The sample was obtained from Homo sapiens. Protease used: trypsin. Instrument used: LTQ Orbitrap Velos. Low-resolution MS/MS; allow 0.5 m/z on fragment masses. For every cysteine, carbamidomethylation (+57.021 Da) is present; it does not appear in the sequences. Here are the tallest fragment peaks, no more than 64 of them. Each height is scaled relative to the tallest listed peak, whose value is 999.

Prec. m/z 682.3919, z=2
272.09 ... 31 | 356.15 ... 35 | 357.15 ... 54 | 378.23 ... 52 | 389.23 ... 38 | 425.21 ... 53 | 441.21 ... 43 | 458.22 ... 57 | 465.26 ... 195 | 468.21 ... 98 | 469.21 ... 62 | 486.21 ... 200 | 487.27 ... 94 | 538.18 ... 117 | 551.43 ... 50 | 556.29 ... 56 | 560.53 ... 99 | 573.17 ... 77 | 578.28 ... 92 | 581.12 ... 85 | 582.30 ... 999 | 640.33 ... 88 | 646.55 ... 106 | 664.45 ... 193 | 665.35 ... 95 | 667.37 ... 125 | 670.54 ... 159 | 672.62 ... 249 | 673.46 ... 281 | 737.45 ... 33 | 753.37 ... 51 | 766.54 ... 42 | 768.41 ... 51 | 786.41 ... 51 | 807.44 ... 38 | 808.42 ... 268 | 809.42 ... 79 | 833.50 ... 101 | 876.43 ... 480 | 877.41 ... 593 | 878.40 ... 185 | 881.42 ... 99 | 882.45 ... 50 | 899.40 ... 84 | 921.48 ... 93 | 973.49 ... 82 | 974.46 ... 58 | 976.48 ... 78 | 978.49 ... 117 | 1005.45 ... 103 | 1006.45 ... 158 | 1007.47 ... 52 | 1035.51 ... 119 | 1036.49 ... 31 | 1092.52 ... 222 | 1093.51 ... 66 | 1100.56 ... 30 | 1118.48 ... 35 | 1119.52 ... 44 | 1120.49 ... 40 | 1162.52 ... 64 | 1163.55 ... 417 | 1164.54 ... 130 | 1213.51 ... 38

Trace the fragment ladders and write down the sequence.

At charge 2+, a precursor m/z of 682.3919 gives a neutral mass of 1362.769 Da.

We read the y series from the C-terminus, starting from water plus a proton (19.018):
y? 378.23: +359.21 = residues left unassigned
y? 465.26: +87.03 = S
y? 578.28: +113.02 = L/I
y? 808.42: +230.14 = a mass that would fit D + D, or E + T, or M + V
y? 921.48: +113.06 = L/I
y? 978.49: +57.01 = G
y? 1035.51: +57.02 = G
y? 1092.52: +57.01 = G
y? 1163.55: +71.03 = A
From the last y ion up to MH+: 200.23 = a mass that would fit A + E, or L/I + S, or T + V

Beginning at a proton (1.007), read the b ions from the N-terminus:
b? 272.09: +271.08 = a mass that would fit D + R
b? 556.29: +284.20 = a mass that would fit F + H, or H + M(+15.99), or K/Q + R
b? 786.41: +230.12 = a mass that would fit D + D, or E + T, or M + V
b? 899.40: +112.99 = L/I
b? 1100.56: +201.16 = a mass that would fit N + S
b? 1213.51: +112.95 = L/I
Going from the last b ion to the whole peptide (MH+ minus water): 132.26 = residues left unassigned

b 1100.56 plus y 378.23 differs from the neutral mass plus two protons by 114.01 = N

From these steps alone: [gap 200.23]AGGGL[gap 230.12]LSNL[gap 132.26]. Any L could be I.

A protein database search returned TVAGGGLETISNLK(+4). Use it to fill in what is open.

- TV: calculated 200.116, observed 200.23
- ET: calculated 230.090, observed 230.12
- K(+4): calculated 132.120, observed 132.26
Total: 1362.766 Da calculated, 1362.769 Da from the precursor.

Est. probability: 0.99
Peak annotations: 272.09 -> b3+, 378.23 -> y3+, 425.21 -> b6-H2O+, 465.26 -> y4+, 538.18 -> b7-H2O+, 556.29 -> b7+, 578.28 -> y5+, 582.30 -> y12++, 673.46 -> precursor-H2O++, 768.41 -> b9-H2O+, 786.41 -> b9+, 808.42 -> y7+, 809.42 -> y7+ M+1, 881.42 -> b10-H2O+, 882.45 -> b10-H2O+ M+1, 899.40 -> b10+, 921.48 -> y8+, 978.49 -> y9+, 1035.51 -> y10+, 1036.49 -> y10+ M+1, 1092.52 -> y11+, 1093.51 -> y11+ M+1, 1100.56 -> b12+, 1163.55 -> y12+, 1164.54 -> y12+ M+1, 1213.51 -> b13+